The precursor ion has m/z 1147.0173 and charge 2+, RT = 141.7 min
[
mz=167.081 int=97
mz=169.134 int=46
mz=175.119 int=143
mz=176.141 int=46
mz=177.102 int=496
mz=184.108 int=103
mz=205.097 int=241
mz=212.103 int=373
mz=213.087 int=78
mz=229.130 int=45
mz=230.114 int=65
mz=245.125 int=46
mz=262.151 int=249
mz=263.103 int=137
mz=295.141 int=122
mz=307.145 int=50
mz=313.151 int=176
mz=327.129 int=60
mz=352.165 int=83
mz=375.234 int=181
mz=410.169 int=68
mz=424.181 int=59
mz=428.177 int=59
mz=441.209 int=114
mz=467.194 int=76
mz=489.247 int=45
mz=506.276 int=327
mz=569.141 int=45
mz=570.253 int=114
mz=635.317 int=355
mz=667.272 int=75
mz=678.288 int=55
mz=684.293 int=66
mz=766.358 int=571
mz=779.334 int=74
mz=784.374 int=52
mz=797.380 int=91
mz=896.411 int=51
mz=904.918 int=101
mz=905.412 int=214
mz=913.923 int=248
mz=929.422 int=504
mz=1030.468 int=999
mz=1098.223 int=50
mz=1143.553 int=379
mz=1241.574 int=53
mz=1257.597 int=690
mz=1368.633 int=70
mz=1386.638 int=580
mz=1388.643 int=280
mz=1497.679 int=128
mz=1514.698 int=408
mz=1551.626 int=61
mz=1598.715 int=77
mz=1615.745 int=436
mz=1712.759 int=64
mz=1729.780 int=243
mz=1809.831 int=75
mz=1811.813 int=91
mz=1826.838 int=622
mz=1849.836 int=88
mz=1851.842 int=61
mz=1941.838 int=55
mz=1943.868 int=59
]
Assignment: GFFDPNTQENLTYMEMLSR 0.99
Elemental formula: C100H149N25O33S2
Theoretical neutral mass: 2292.0191 Da
Error: +0.4 ppm
Intensity explained: 87%
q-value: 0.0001
Species: Sparus aurata
Precursor neutral mass: 2292.020 Da
Interpreted peaks: 175.119: y1 | 177.102: a2 | 184.108: internal-PN-CO | 205.097: b2 | 212.103: internal-PN | 213.087: internal-DP | 230.114: internal-TQ | 245.125: y2-NH3 | 262.151: y2 | 263.103: internal-FD | 295.141: internal-PNT-H2O | 313.151: internal-PNT | 327.129: internal-DPN | 352.165: b3 | 375.234: y3 | 410.169: internal-FFD | 428.177: internal-DPNT | 441.209: internal-PNTQ | 467.194: b4 | 489.247: y4-NH3 | 506.276: y4 | 570.253: internal-PNTQE | 635.317: y5 | 678.288: b6 | 684.293: internal-PNTQEN | 766.358: y6 | 779.334: b7 | 904.918: y15-H2O 2+ | 905.412: y15-NH3 2+ | 913.923: y15 2+ | 929.422: y7 | 1030.468: y8 | 1143.553: y9 | 1257.597: y10 | 1368.633: y11-H2O | 1386.638: y11 | 1497.679: y12-NH3 | 1514.698: y12 | 1598.715: y13-NH3 | 1615.745: y13 | 1712.759: y14-NH3 | 1729.780: y14 | 1826.838: y15

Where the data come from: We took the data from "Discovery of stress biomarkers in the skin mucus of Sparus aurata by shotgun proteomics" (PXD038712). The sample was prepared from Sparus aurata. Recorded for this sample: material: skin mucus; treatment: hypoxia. The protein sample was treated with trypsin for digestion. Instrument used: Q Exactive.